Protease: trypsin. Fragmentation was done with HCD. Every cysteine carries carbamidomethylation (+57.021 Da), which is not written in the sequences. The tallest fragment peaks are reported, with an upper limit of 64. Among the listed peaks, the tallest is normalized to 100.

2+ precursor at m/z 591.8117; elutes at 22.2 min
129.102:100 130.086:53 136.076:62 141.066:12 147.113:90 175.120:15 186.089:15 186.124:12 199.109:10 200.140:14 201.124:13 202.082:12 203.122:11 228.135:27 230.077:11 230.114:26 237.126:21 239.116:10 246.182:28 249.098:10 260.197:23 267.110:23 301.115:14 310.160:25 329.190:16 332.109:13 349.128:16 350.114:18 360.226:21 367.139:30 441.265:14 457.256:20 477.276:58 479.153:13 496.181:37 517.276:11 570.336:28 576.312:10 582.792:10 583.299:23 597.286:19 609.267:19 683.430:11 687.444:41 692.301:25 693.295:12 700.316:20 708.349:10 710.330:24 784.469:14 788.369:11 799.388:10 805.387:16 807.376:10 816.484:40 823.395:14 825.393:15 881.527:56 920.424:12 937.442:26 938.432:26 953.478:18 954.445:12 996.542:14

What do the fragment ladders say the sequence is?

Precursor at m/z 591.8117 and 2+, hence neutral mass 1181.609 Da.

y series, reading in from the C-terminus, initial value water plus a proton (19.018):
y1 147.113: +128.095 = K
y2 246.182: +99.069 = V
y3 360.226: +114.044 = N
y(n) 687.444: +327.218 = a stretch of undetermined residues
y(n) 816.484: +129.040 = E
What remains between the final y ion and the whole peptide (MH+)? 366.13 = a stretch of undetermined residues

b ladder, starting at 1.007 for a proton, read from the N-terminus:
b2 230.077: +229.070 = a gap (could be D + N, in either order)
b3 367.139: +137.062 = H
b4 496.181: +129.042 = E
b5 609.267: +113.086 = L/I
b7 823.395: +214.128 = a gap (could be L/I + T, in either order)
b8 937.442: +114.047 = N
Subtracting water and the last b ion from MH+: 227.16 = a gap (could be K + V, in either order)

Reading, N- to C-terminus: <gap 229.070>HEL<gap 214.128>NVK (unresolved stretches are given as masses). L = Leu or Ile.

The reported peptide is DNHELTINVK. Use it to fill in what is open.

229.070: DN, 229.070 by calculation
214.128: TI, 214.132 by calculation
Total: 1181.604 Da calculated, 1181.609 Da from the precursor.

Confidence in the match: near certain
Annotation:
* 129.102 = y1-H2O
* 147.113 = y1
* 477.276 = y8++
* 130.086 = y1-NH3
* 687.444 = y6
* 816.484 = y7
* 496.181 = b4
* 367.139 = b3
* 246.182 = y2
* 228.135 = int. IN
* 937.442 = b8
* 692.301 = b6-H2O
* 267.110 = int. HE
* 583.299 = p-NH3++
* 360.226 = y3
* 609.267 = b5
* 350.114 = b3-NH3
* 805.387 = b7-H2O
* 349.128 = b3-H2O
* 823.395 = b7
* 200.140 = int. IN-CO
* 479.153 = b4-NH3
* 920.424 = b8-NH3
* 693.295 = b6-NH3
* 202.082 = a2
* 230.077 = b2
* 239.116 = int. HE-CO
* 249.098 = int. HE-H2O